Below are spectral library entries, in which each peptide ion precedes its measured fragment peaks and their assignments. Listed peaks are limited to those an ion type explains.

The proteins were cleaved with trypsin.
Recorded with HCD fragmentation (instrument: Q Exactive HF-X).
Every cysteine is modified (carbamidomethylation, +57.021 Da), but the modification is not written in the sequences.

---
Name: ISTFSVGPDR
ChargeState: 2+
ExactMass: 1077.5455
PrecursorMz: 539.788
mz: [120.083,171.079,173.131,175.121,183.115,187.110,189.090,201.126,221.131,231.116,249.127,272.142,284.164,302.175,318.149,336.159,370.176,427.199,430.724,444.226,543.295,612.320,630.329,759.387,777.398,860.440,878.447,947.474,965.482]
y: [20,5,30,28,14,7,3,28,32,4,10,4,35,4,15,6,3,9,44,91,42,3,100,3,50,5,60,6,64]
label: ["imm(F)","internal ST-H2O","a(2)","y(1)","b(2)-H2O","internal SV","internal ST","b(2)","internal TF-CO","internal TF-H2O","internal TF","y(2)-H2O","b(3)-H2O","b(3)","internal STF-H2O","internal STF","y(3)-NH3","y(4)-NH3","y(8)-H2O 2+","y(4)","y(5)","y(6)-H2O","y(6)","y(7)-H2O","y(7)","y(8)-H2O","y(8)","y(9)-H2O","y(9)"]
Confidence: confident, 99%

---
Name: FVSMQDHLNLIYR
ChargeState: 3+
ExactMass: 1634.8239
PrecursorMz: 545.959
mz: [101.073,104.054,110.073,120.083,136.078,175.122,187.111,191.088,199.183,219.084,219.152,227.178,247.148,321.159,334.181,338.186,347.143,451.273,464.777,513.289,522.293,564.358,577.318,577.811,586.325,651.846,678.404,686.355,695.365,744.900,791.488,928.548,1043.578,1171.642]
y: [9,4,6,100,5,11,2,11,5,5,66,3,12,2,3,7,2,6,7,3,4,4,11,12,5,4,14,9,23,3,17,9,13,4]
label: ["imm(Q)","imm(M)","imm(H)","imm(F)","imm(Y)","y(1)","internal VS","internal SM-CO","internal LI-CO","internal SM","a(2)","internal LI","b(2)","y(2)-NH3","b(3)","y(2)","internal SMQ","y(3)","y(7) 2+","y(8)-H2O 2+","y(8) 2+","y(4)","y(9)-H2O 2+","y(9)-NH3 2+","y(9) 2+","y(10) 2+","y(5)","y(11)-H2O 2+","y(11) 2+","y(12) 2+","y(6)","y(7)","y(8)","y(9)"]
Confidence: confident, 99%

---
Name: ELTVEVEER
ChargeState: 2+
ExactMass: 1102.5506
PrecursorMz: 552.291
mz: [102.057,175.121,215.142,225.126,243.137,304.166,326.176,344.186,425.245,433.210,532.279,643.312,661.323,760.394,861.443]
y: [6,26,100,15,20,21,28,7,9,20,46,16,96,39,71]
label: ["a(1)","y(1)","a(2)","b(2)-H2O","b(2)","y(2)","b(3)-H2O","b(3)","b(4)-H2O","y(3)","y(4)","y(5)-H2O","y(5)","y(6)","y(7)"]
Confidence: confident, 99%